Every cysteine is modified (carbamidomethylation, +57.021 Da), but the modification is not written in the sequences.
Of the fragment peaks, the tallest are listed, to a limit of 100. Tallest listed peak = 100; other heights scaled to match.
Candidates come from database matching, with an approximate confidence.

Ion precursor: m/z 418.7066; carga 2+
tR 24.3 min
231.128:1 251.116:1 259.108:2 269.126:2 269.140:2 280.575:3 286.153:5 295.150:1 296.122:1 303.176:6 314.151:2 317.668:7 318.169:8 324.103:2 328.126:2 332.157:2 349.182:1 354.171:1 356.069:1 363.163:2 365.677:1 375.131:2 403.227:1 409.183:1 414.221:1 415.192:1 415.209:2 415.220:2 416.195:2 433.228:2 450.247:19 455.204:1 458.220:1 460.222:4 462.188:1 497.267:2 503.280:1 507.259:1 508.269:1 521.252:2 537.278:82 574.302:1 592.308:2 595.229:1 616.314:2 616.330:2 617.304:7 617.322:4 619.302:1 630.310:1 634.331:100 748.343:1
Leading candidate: AMPSFQR
Estimated confidence: 99%
Elemental formula: C36H57N11O10S; Precursor mass error: -2.9 ppm; Matched intensity: 79%; Cleavages seen: 4 of 6; Organism: Caulobacter vibrioides; Observed mass: 835.399 Da
Identified fragments:
- y4²⁺, 269.14
- y2-NH3, 286.15
- y2, 303.18
- internal-PSF-H2O, 314.15
- y5²⁺, 317.67
- internal-PSF, 332.16
- internal-SFQ, 363.16
- y3, 450.25
- internal-PSFQ, 460.22
- y4, 537.28
- y5-H2O, 616.31
- y5-NH3, 617.30
- y5, 634.33
- y6-NH3, 748.34

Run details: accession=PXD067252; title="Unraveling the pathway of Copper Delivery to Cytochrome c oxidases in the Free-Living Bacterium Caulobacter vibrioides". Sample origin: Caulobacter vibrioides NA1000. Sample details: strain: NA1000; material: whole cells. The protease here was trypsin. The mass spectrometer was timsTOF Pro.